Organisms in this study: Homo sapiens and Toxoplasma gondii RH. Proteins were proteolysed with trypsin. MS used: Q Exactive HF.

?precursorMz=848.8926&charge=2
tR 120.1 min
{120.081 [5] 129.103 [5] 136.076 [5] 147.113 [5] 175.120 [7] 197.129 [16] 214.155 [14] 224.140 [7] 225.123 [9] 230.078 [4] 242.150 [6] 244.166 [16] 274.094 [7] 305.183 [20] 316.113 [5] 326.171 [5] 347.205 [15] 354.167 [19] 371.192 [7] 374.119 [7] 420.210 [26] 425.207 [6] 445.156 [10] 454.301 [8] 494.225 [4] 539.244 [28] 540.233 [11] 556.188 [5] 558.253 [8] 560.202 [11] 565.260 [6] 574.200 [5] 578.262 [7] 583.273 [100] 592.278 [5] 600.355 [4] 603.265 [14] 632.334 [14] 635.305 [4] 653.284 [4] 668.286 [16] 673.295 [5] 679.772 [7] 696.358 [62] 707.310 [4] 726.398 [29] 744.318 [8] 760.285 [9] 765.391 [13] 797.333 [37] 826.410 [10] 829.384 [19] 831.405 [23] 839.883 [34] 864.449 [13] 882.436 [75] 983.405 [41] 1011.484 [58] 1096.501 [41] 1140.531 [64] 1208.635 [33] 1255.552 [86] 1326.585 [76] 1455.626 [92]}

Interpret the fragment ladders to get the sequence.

The precursor has m/z 848.8926 and charge 2+, which gives a neutral mass of 1695.771 Da.

Here is the y series, read from the C-terminus and starting from water plus a proton (19.018):
y1 147.113: +128.095 = K
y3 305.183: +158.070 = possibly A + S, or G + T
y4 420.210: +115.027 = D
y5 583.273: +163.063 = Y
y6 696.358: +113.085 = L/I
y7 882.436: +186.078 = W
y8 1011.484: +129.048 = E
y9 1140.531: +129.047 = E
y10 1255.552: +115.021 = D
y11 1326.585: +71.033 = A
y12 1455.626: +129.041 = E
The gap from the last y ion to the whole peptide (MH+) is 241.15, which corresponds to possibly L/I + Q

In the b series, reading runs from the N-terminus and begins at a proton (1.007):
b2 242.150: +241.143 = possibly L/I + Q
b3 371.192: +129.042 = E

Partial sequence: (241.143 Da)EADEEWLYD(158.070 Da)K. L is written for L/I.

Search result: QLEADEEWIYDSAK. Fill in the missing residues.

- QL: calculated 241.143, observed 241.143
- SA: calculated 158.069, observed 158.070
Calculated mass 1695.763 Da; observed 1695.771 Da.

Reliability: 99%
Marked peaks:
- y1-H2O, 129.10
- immonium Y, 136.08
- y1, 147.11
- a2, 214.16
- b2-H2O, 224.14
- b2-NH3, 225.12
- b2, 242.15
- y3, 305.18
- EAD internal, 316.11
- b3-NH3, 354.17
- b3, 371.19
- DEE internal, 374.12
- y4, 420.21
- b4-NH3, 425.21
- EADE internal, 445.16
- b5-H2O, 539.24
- b5-NH3, 540.23
- EEWI internal, 558.25
- DEEW internal, 560.20
- y5-H2O, 565.26
- WIYD internal, 578.26
- y5, 583.27
- EWIY internal, 592.28
- b6-H2O, 668.29
- y6, 696.36
- b7-H2O, 797.33
- precursor-H2O 2+, 839.88
- y7, 882.44
- b8-H2O, 983.41
- y8, 1011.48
- b9-H2O, 1096.50
- y9, 1140.53
- y10, 1255.55
- y11, 1326.59
- y12, 1455.63